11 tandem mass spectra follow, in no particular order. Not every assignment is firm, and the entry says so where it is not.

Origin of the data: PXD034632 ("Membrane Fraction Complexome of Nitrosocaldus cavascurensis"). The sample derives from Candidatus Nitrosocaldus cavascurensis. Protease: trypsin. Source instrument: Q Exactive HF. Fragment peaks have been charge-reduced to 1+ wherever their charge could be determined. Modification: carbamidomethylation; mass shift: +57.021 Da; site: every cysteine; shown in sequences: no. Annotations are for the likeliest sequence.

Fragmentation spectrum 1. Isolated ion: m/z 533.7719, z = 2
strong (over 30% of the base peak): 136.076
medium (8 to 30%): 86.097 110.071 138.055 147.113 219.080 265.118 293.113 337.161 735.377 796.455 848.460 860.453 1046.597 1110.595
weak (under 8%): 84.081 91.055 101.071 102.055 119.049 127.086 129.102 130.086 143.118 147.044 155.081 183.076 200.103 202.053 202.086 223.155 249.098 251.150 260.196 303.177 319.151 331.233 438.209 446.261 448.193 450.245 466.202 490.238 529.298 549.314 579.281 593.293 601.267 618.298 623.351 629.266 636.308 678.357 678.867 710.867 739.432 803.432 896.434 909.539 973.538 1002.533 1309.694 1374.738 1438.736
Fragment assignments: 303.18 y3 | 549.31 y5 | 678.36 y6 | 735.38 y7 | 848.46 y8 | 219.08 b2 | 155.08 b2-CH4SO | 86.10 Imm-L/I | 102.06 Imm-E
Possible peptides:
* AM[Oxidation]LGEFVAGR, very strong, 99%
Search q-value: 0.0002
From protein: Polymerase nucleotidyl transferase domain-containing protein (NCAV_1218, A0A2K5ARX8)
Protein's organism: Candidatus Nitrosocaldus
Observed mass: 1065.529 Da

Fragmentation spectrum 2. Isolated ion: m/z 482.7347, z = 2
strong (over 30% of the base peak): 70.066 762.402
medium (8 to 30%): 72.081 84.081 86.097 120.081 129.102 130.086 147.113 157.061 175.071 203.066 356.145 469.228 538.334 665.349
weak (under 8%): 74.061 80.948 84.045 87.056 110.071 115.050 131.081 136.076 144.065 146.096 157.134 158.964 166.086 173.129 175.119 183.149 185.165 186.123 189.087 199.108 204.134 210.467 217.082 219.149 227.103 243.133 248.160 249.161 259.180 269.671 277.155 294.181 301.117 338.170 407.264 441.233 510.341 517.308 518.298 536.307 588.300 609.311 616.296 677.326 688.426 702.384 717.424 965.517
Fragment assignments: 147.11 y1 | 294.18 y2 | 407.26 y3 | 536.31 y4 | 665.35 y5 | 762.40 y6 | 203.07 b2 | 129.10 y1-H2O | 130.09 y1-NH3 | 277.16 y2-NH3 | 518.30 y4-H2O | 175.07 a2 | 199.11 internal PE-CO | 227.10 internal PE | 243.13 internal EL | 356.15 internal PEE | 469.23 internal PEEL | 616.30 internal PEELF | 70.07 Imm-P | 84.05 Imm-E-H2O | 84.08 Imm-K-NH3 | 86.10 Imm-L/I | 120.08 Imm-F
Possible peptides:
* SDPEELFK, very strong, 99%
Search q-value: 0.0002
From protein: DUF4332 domain-containing protein (NCAV_0303, A0A2K5APF1)
Protein's organism: Candidatus Nitrosocaldus
Observed mass: 963.455 Da

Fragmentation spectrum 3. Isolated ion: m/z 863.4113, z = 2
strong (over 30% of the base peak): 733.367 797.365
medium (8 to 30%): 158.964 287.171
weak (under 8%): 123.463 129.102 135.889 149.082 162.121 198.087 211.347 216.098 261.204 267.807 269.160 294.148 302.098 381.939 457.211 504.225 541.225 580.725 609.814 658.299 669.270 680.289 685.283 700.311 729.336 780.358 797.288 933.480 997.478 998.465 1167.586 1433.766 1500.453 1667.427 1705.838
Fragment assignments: 294.15 y2 | 457.21 y3 | 700.31 y5 | 797.37 y6 | 997.48 y8 | 1167.59 y10 | 216.10 b3 | 729.34 b8 | 129.10 y1-H2O | 733.37 y6-CH4SO | 933.48 y8-CH4SO | 198.09 b3-H2O | 541.23 b6-H2O | 302.10 internal DEG | 504.23 internal PGWY
Possible peptides:
* ASGVDEGLSIPGWYM[Oxidation]K, strong, 90%
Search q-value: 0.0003
From protein: Neurotransmitter-gated ion-channel ligand-binding domain-containing protein (NCAV_0884, A0A2K5AQY6)
Protein's organism: Candidatus Nitrosocaldus
Observed mass: 1724.808 Da

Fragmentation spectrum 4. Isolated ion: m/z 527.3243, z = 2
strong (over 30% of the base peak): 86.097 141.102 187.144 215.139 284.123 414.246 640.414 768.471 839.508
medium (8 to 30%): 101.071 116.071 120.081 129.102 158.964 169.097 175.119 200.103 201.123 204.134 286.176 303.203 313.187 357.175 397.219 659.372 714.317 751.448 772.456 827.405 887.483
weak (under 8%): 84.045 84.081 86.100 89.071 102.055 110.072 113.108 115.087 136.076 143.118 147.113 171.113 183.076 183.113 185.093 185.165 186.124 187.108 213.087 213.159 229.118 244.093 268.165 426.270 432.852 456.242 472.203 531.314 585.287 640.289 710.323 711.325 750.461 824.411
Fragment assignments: 175.12 y1 | 414.25 y4 | 768.47 y7 | 839.51 y8 | 215.14 b2 | 286.18 b3 | 397.22 y4-NH3 | 751.45 y7-NH3 | 268.17 b3-H2O | 187.14 a2 | 141.10 internal PA-CO | 169.10 internal PA | 200.10 internal AQ | 313.19 internal LAQ | 426.27 internal LAQL | 84.05 Imm-Q-NH3 | 86.10 Imm-L/I | 101.07 Imm-Q
Possible peptides:
* TLAQLLPAAR, strong, 90%
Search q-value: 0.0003
From protein: Elongation factor 2 (fusA, A0A2K5AS18)
Protein's organism: Candidatus Nitrosocaldus
Observed mass: 1052.634 Da

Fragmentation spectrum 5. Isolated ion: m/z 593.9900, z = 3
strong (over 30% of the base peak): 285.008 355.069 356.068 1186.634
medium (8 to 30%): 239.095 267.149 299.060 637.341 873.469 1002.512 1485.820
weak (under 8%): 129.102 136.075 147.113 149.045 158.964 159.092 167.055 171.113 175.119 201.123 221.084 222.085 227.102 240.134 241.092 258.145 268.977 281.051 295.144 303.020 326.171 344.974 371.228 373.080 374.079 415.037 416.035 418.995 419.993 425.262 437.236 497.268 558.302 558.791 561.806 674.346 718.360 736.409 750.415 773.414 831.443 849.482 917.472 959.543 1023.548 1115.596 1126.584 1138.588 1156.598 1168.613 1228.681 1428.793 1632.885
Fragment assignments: 175.12 y1 | 425.26 y3 | 637.34 y5 | 736.41 y6 | 873.47 y7 | 437.24 y7(2+) | 1002.51 y8 | 1115.60 y9 | 558.30 y9(2+) | 1228.68 y10 | 1428.79 y12 | 1485.82 y13 | 1632.89 y14 | 295.14 b2 | 267.15 a2 | 240.13 internal GSI-H2O | 258.15 internal GSI | 326.17 internal PDL | 371.23 internal GSIL
Possible peptides:
* FFGSILIEHVPDLHR, very strong, 99%
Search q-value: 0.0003
From protein: TPR repeat protein (NCAV_0407, A0A2K5APM4)
Protein's organism: Candidatus Nitrosocaldus
Observed mass: 1778.948 Da

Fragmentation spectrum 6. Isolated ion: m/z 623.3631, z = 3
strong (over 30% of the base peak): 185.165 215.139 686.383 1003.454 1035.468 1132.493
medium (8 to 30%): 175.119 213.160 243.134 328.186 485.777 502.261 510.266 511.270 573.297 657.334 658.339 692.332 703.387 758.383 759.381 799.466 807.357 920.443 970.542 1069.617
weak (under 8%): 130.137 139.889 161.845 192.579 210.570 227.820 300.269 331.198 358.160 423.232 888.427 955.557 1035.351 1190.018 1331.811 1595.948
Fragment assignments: 175.12 y1 | 502.26 y4 | 573.30 y5 | 686.38 y6 | 799.47 y7 | 955.56 y9 | 703.39 b6 | 970.54 b9 | 485.78 b9(2+) | 1069.62 b10 | 243.13 b4-H2O(2+)
Possible peptides:
* RFQATVPIGVILAPTER, very strong, 99%
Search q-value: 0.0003
From protein: Putative Surface associated S-layer protein (NCAV_0187, A0A2K5AP30)
Protein's organism: Candidatus Nitrosocaldus
Observed mass: 1867.067 Da

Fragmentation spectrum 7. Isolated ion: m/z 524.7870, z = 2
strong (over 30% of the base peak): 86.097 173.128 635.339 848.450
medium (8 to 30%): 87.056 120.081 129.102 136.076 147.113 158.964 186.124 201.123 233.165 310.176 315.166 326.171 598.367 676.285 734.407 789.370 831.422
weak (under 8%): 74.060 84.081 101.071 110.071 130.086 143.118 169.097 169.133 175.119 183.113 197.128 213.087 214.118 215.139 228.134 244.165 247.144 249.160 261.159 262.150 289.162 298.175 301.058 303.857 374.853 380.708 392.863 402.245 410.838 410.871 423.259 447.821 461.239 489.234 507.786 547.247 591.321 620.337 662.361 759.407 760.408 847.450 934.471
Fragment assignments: 147.11 y1 | 310.18 y2 | 423.26 y3 | 635.34 y5 | 734.41 y6 | 848.45 y7 | 201.12 b2 | 315.17 b3 | 129.10 y1-H2O | 130.09 y1-NH3 | 831.42 y7-NH3 | 183.11 b2-H2O | 173.13 a2 | 169.13 internal VP-CO | 186.12 internal NV-CO | 197.13 internal VP | 213.09 internal PD | 214.12 internal NV | 228.13 internal LN | 326.17 internal PDI | 489.23 internal PDIY | 84.08 Imm-K-NH3 | 86.10 Imm-L/I | 87.06 Imm-N | 136.08 Imm-Y
Possible peptides:
* SLNVPDIYK, very strong, 99%
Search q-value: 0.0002
From protein: Uncharacterized protein (NCAV_0778, A0A2K5AQT1)
Protein's organism: Candidatus Nitrosocaldus
Observed mass: 1047.559 Da

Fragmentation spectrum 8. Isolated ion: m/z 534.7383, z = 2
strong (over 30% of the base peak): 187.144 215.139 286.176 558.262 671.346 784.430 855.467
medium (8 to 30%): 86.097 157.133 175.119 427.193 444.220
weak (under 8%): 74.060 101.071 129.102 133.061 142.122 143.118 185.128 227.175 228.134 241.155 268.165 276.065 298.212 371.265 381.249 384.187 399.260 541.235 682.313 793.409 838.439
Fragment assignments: 793.41 y7 | 276.07 b2 | 129.10 y1-H2O | 86.10 Imm-L/I
Possible peptides:
* DCFVLDDGK, weak, 60%
Observed mass: 1067.462 Da

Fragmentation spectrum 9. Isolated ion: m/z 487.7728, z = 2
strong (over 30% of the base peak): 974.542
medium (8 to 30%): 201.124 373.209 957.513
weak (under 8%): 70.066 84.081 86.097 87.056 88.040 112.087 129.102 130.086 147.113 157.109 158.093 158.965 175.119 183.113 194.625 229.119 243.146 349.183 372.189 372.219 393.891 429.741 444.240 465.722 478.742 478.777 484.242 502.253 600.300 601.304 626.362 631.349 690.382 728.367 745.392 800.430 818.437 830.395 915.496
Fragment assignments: 175.12 y1 | 349.18 y3 | 690.38 y6 | 818.44 y7 | 626.36 b5 | 800.43 b7 | 157.11 y1-H2O | 158.09 y1-NH3 | 974.54 prec | 86.10 Imm-L/I | 112.09 Imm-R-NH3
Possible peptides:
* RQIVESSR, strong, 90%
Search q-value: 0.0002
From protein: V-type proton ATPase subunit E (atpE, A0A2K5ANP8)
Protein's organism: Candidatus Nitrosocaldus
Observed mass: 973.531 Da

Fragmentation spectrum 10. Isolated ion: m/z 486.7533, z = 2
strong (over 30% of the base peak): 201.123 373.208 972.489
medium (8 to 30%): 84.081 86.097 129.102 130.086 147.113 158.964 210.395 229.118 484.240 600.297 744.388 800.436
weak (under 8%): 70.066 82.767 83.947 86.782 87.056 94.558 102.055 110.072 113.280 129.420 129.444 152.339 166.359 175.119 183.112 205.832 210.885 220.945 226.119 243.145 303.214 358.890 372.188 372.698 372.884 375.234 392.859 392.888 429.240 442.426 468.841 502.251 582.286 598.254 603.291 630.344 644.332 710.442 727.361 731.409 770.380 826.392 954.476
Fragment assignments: 147.11 y1 | 373.21 y3 | 502.25 y4 | 630.34 y5 | 744.39 y6 | 372.70 y6(2+) | 429.24 y7(2+) | 229.12 b2 | 600.30 b5 | 826.39 b7 | 129.10 y1-H2O | 130.09 y1-NH3 | 484.24 y4-H2O | 727.36 y6-NH3 | 582.29 b5-H2O | 201.12 a2 | 243.15 internal NK | 372.19 internal NKE | 70.07 Imm-P | 84.08 Imm-K-NH3 | 86.10 Imm-L/I | 87.06 Imm-N | 102.06 Imm-E
Possible peptides:
* DLNKEPEK, very strong, 99%
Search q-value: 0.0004
From protein: Phosphate/phosphite/phosphonate ABC transporter, periplasmic binding protein (NCAV_0018, A0A2K5ANJ4)
Protein's organism: Candidatus Nitrosocaldus
Observed mass: 971.492 Da

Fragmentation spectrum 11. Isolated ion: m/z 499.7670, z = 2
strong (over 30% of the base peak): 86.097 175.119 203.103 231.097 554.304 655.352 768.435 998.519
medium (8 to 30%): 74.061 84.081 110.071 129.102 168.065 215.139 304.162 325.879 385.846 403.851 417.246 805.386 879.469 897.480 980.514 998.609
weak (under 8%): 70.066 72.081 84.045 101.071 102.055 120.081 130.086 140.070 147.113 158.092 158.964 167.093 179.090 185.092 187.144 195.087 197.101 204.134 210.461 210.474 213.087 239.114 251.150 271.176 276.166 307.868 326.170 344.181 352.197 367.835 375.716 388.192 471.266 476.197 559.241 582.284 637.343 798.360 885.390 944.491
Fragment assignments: 175.12 y1 | 304.16 y2 | 417.25 y3 | 554.30 y4 | 655.35 y5 | 768.44 y6 | 897.48 y7 | 231.10 b2 | 344.18 b3 | 582.28 b5 | 158.09 y1-NH3 | 637.34 y5-H2O | 375.72 y6-H2O(2+) | 879.47 y7-H2O | 213.09 b2-H2O | 326.17 b3-H2O | 74.06 a1 | 203.10 a2 | 998.52 prec | 187.14 internal LT-CO | 215.14 internal LT | 239.11 internal TH | 251.15 internal HI | 352.20 internal LTH | 84.05 Imm-E-H2O | 86.10 Imm-L/I | 102.06 Imm-E | 110.07 Imm-H
Possible peptides:
* TELTHIER, very strong, 99%
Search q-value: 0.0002
From protein: Tellurium ion resistance family protein (alx, A0A2K5AQM3)
Protein's organism: Candidatus Nitrosocaldus
Observed mass: 997.519 Da